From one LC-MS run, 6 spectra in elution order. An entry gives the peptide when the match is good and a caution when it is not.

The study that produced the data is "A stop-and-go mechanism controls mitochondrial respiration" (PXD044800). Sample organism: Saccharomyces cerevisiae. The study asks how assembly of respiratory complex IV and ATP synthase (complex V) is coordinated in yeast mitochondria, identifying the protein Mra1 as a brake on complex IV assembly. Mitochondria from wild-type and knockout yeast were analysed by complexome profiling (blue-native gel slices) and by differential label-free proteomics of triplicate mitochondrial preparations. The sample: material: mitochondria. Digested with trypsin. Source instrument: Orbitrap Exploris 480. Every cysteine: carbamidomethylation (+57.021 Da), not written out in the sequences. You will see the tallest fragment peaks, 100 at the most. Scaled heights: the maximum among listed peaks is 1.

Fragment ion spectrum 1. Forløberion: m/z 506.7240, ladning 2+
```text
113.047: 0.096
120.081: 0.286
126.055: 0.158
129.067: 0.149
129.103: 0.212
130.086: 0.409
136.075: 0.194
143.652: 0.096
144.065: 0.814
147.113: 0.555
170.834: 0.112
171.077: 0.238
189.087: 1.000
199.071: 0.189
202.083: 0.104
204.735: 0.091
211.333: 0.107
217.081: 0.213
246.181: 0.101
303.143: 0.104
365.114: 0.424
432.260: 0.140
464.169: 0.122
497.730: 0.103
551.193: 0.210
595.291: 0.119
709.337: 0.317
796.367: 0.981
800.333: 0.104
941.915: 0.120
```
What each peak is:
* 147.113 = y_1
* 246.181 = y_2
* 432.260 = y_3
* 595.291 = y_4
* 709.337 = y_5
* 796.367 = y_6
* 217.081 = b_2
* 129.103 = y_1-H2O
* 130.086 = y_1-NH3
* 199.071 = b_2-H2O
* 189.087 = a_2
* 202.083 = internal SN
* 365.114 = internal SNM(diox)
* 551.193 = internal SNM(diox)W
Possible peptides:
* DTSNM(diox)WVK - high, 85%
Residues whose order the peaks leave open: D1-T2

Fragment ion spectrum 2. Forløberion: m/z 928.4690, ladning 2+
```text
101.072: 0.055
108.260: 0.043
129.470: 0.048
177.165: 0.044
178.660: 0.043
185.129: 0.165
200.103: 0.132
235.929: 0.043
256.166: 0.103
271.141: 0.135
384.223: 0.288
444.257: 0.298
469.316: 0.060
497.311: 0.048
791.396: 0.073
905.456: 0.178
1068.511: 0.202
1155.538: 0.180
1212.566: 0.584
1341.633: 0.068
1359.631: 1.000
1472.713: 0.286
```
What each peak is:
* 444.257 = y_4
* 791.396 = y_7
* 905.456 = y_8
* 1068.511 = y_9
* 1155.538 = y_10
* 1212.566 = y_11
* 1359.631 = y_12
* 1472.713 = y_13
* 185.129 = b_2
* 256.166 = b_3
* 384.223 = b_4
* 497.311 = b_5
* 1341.633 = y_12-H2O
* 469.316 = a_5
* 200.103 = internal AQ
* 271.141 = internal AAQ
* 101.072 = Q immonium
Possible peptides:
* LAAQIFGSYNAFEPASR(me) - moderate, 70%
* LAAQIFGSYNAFE(me)PASR - very low, 15%
Localization is not certain.

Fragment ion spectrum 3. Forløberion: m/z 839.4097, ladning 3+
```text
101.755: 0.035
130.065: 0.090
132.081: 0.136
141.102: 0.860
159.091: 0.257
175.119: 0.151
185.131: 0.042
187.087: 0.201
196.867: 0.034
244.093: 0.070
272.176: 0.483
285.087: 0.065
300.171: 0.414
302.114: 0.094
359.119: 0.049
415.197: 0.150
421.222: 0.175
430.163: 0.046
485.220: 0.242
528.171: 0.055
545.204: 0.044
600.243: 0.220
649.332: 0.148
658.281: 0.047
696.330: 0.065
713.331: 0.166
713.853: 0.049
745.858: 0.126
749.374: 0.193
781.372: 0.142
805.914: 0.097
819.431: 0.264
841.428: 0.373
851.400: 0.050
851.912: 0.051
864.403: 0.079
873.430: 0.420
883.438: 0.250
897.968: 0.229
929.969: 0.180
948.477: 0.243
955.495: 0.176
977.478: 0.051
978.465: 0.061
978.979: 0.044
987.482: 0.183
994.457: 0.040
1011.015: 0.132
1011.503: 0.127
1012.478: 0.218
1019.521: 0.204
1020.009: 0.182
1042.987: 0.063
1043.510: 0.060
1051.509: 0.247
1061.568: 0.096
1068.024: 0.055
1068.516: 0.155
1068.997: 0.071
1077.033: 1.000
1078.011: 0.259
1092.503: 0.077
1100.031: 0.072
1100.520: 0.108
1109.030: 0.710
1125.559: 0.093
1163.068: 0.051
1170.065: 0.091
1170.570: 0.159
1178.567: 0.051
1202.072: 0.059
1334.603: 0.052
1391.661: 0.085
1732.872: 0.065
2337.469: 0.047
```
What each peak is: no assignments
Possible peptides: unknown

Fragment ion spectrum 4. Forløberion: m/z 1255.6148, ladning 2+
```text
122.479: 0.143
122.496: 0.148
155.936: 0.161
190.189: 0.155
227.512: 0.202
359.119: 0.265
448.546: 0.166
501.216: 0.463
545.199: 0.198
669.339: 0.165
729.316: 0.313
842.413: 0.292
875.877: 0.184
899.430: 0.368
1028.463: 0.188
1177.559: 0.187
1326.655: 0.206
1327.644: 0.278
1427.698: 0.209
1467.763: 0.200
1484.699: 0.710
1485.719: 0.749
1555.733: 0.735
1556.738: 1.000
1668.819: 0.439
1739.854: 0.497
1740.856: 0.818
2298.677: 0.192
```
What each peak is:
* 501.216 = y_3
* 729.316 = y_5
* 899.430 = y_7
* 1028.463 = y_8
* 1326.655 = y_11
* 1427.698 = y_12
* 1484.699 = y_13
* 1555.733 = y_14
* 1739.854 = y_16
* 842.413 = b_7
* 1668.819 = b_16
* 359.119 = internal DQD
* 545.199 = internal WDQD
* 1556.738 = y_14+i
* 1740.856 = y_16+i
Possible peptides:
* LWDQDIAIAGTGQIEGLLDYM(diox)R - high, 85%
Residues whose order the peaks leave open: L1-I6, G12-I14, L18-D19, Y20-R22

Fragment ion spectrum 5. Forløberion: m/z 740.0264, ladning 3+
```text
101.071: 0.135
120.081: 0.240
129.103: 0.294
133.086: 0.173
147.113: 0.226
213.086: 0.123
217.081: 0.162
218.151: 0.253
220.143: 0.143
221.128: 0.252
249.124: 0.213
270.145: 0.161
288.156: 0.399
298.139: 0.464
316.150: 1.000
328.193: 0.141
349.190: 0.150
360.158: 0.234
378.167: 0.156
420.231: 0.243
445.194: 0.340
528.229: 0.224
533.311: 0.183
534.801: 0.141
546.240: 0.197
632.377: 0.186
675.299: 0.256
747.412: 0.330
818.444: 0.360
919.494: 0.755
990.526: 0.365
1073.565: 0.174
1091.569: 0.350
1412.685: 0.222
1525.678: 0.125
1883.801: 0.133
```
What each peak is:
* 147.113 = y_1
* 218.151 = y_2
* 349.190 = y_3
* 420.231 = y_4
* 533.311 = y_5
* 632.377 = y_6
* 747.412 = y_7
* 818.444 = y_8
* 919.494 = y_9
* 990.526 = y_10
* 1091.569 = y_11
* 1412.685 = y_14
* 217.081 = b_2
* 316.150 = b_3
* 445.194 = b_4
* 546.240 = b_5
* 129.103 = y_1-H2O
* 1073.565 = y_11-H2O
* 298.139 = b_3-H2O
* 528.229 = b_5-H2O
* 675.299 = b_6-H2O
* 288.156 = a_3
* 221.128 = internal TF-CO
* 249.124 = internal TF
* 360.158 = internal ETF-H2O
* 378.167 = internal ETF
* 120.081 = F immonium
Possible peptides:
* (fo)-STVETFISSM(ox)TATADVLAMAK - moderate, 80%

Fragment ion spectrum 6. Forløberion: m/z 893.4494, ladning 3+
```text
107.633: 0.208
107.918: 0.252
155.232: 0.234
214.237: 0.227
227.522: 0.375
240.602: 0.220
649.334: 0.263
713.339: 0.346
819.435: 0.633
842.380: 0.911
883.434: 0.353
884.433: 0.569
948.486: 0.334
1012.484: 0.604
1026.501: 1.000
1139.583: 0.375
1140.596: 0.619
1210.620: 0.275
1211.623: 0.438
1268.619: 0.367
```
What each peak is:
* 883.434 = y_7
* 1012.484 = y_8
* 842.380 = b_6
* 1026.501 = b_8
* 1139.583 = b_9
* 1210.620 = b_10
* 649.334 = y_5-CH4SO
* 819.435 = y_7-CH4SO
Possible peptides:
* (fo)-RLWDQDIAIAGTGQIEGLLDYM(ox)R - very low, 30%